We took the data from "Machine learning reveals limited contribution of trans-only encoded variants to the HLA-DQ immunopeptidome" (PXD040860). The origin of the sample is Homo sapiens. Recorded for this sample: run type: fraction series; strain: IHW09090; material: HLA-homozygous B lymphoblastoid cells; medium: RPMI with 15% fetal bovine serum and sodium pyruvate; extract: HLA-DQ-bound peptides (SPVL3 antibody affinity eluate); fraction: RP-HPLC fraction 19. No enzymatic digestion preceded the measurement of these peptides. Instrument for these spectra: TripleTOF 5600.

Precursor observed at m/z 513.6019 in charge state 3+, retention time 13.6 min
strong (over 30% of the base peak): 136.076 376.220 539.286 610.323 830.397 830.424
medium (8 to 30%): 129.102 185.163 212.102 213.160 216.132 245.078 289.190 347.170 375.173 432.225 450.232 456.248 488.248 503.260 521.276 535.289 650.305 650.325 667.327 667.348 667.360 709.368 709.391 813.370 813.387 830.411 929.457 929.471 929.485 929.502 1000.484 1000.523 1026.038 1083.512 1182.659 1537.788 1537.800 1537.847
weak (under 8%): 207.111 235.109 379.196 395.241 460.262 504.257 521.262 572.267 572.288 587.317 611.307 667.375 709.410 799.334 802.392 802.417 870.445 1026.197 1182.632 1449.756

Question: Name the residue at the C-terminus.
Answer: Alanine [A].

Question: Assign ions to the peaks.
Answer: b6 610.323, y5 539.286, immonium Y 136.076, y4 376.220, b9 929.471, b8 830.411, y7 709.391, a2 185.163, y5-H2O 521.276, b7 667.348, b4 456.248, y3 289.190, b2 213.160, b5-H2O 535.289, b8-NH3 813.370, b7-NH3 650.305, b10 1000.523, AY internal 235.109, b14 1449.756, a8 802.417

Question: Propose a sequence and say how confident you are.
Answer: LVENPGGYVAYSKAA
ID confidence: 0.99
Other contenders: n/a

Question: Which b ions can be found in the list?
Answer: b2, b4, b6, b7, b8, b9, b10 and b14.

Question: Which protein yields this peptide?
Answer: Transferrin receptor protein 1 (TFRC, P02786), residues 212 to 226.

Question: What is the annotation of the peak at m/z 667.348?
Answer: At m/z 667.348 the ion is b7, which denotes the first 7 residues (LVENPGG), charge 1+.